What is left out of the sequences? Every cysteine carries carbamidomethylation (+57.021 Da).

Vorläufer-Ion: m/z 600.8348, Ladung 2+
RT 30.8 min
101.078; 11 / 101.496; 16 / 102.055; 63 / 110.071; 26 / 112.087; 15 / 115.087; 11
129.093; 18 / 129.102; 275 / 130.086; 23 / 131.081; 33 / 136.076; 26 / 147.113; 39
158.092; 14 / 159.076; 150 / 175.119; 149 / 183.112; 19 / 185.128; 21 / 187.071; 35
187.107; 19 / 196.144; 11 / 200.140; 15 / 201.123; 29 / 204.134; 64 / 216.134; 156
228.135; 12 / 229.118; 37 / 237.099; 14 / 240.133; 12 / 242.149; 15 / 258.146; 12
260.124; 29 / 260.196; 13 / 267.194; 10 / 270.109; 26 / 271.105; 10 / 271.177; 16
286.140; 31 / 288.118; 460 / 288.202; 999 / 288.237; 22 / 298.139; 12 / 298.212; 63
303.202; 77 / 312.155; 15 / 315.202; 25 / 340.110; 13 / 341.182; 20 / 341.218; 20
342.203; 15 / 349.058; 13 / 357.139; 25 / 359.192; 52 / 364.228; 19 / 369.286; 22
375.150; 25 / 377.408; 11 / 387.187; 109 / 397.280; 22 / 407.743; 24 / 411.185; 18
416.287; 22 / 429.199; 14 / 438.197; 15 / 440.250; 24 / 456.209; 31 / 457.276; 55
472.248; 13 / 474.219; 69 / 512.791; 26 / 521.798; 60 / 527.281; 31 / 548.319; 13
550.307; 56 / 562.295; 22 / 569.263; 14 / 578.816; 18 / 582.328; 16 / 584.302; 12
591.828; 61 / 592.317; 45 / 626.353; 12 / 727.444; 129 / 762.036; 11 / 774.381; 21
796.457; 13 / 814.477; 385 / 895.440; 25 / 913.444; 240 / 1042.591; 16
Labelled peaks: 175.119 is y1 +R; 288.202 is y2 +L; 727.444 is y6; 364.228 is y6(2+); 814.477 is y7 +S; 407.743 is y7(2+); 457.276 is y8(2+) +V; 1042.591 is y9 +E; 521.798 is y9(2+); 550.307 is y10(2+) +G; 159.076 is b2 +TG; 288.118 is b3 +E; 387.187 is b4 +V; 474.219 is b5 +S; 158.092 is y1-NH3; 271.177 is y2-NH3; 582.328 is y5-NH3; 512.791 is y9-H2O(2+); 270.109 is b3-H2O; 456.209 is b5-H2O; 584.302 is b6-H2O; 341.182 is b7-H2O(2+); 131.081 is a2; 260.124 is a3; 359.192 is a4; 591.828 is prec-H2O(2+); 592.317 is prec-NH3(2+); 187.071 is internal GE; 187.107 is internal VS; 201.123 is internal EV-CO; 216.134 is internal SK; 229.118 is internal EV; 286.140 is internal GEV; 312.155 is internal PVD; 315.202 is internal VSK; 440.250 is internal KPVD; 102.055 is immonium E; 112.087 is immonium R-NH3
Best hit: TGEVSKPVDLR
P(correct): 99%
PTMs: none | Intensity explained: 70% | Bonds covered: 7 of 10 | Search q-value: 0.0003 | Species: Marchantia polymorpha | Measured neutral mass: 1199.655 Da | Residues the ladder does not order: K6-D9

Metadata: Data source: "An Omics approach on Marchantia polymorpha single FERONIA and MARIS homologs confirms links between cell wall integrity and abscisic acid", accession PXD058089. The sample was obtained from Marchantia polymorpha. Peptides were produced with trypsin as the protease. Note that the data were acquired on Q Exactive Plus with HCD fragmentation.